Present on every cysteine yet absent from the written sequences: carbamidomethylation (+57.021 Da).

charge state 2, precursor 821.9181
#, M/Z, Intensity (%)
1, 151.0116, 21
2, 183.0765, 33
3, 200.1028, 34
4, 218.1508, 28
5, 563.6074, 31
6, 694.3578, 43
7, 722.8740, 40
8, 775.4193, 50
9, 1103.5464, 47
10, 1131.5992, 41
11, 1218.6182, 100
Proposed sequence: AQGPASGGEISDELLAK
ID confidence: 0.90
Modifications: none; Formula: C69H115N19O27; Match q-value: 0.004; Measured neutral mass: 1641.822 Da
Assigned peaks: y12 (1218.6182), y7 (775.4193), y11 (1131.5992), b2 (200.1028), b2-NH3 (183.0765), y2 (218.1508)

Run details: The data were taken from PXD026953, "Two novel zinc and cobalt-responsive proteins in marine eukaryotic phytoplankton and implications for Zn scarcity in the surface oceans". The enzyme used for digestion was trypsin. The peptides were measured on Q Exactive.